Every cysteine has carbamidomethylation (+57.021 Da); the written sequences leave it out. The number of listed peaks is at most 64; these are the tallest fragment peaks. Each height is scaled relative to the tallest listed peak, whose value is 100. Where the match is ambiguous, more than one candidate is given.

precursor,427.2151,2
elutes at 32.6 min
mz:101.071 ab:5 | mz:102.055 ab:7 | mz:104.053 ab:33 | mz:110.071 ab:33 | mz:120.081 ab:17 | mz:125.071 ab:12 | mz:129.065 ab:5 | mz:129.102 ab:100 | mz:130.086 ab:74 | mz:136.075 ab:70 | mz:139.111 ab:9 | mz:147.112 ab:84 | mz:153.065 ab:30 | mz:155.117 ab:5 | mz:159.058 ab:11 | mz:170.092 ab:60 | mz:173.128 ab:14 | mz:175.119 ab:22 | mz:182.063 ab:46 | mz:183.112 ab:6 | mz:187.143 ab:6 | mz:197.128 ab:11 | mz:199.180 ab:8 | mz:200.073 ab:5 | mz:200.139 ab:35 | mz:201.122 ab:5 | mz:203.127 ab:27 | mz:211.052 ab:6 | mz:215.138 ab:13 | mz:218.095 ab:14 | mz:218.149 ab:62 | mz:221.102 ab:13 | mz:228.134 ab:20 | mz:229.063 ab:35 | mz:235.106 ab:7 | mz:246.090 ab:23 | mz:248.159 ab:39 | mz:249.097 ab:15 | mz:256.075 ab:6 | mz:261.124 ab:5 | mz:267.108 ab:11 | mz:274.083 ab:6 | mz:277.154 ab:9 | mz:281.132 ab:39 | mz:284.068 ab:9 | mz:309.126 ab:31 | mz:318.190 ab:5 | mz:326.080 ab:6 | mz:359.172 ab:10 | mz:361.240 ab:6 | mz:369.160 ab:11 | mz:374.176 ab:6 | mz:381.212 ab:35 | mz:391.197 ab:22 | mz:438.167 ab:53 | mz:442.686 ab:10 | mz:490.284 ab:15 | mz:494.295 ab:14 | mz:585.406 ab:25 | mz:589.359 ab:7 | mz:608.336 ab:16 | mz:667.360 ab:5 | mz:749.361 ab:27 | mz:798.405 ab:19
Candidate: NMNLYAK
Probability: 0.98
Mods: none | Theoretical neutral mass: 852.4164 Da | Matched intensity: 45% | Cleavages seen: 5 of 6 | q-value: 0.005 | Protein match: Tetratricopeptide repeat protein (HMPREF9195_00105, A0AA87NNY9) | Measured neutral mass: 852.416 Da
Peak identities: 147.112 is y1 +K; 218.149 is y2 +A; 381.212 is y3 +Y; 494.295 is y4 +L; 608.336 is y5 +N; 246.090 is b2 +NM; 129.102 is y1-H2O; 130.086 is y1-NH3; 200.139 is y2-H2O; 201.122 is y2-NH3; 229.063 is b2-NH3; 218.095 is a2; 359.172 is internal MNL; 391.197 is internal NLY; 104.053 is Imm-M; 136.075 is Imm-Y

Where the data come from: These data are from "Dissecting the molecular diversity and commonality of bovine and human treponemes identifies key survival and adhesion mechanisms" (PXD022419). Experimental condition: material: cell pellet. Proteins were cut into peptides with trypsin. Recorded on Q Exactive.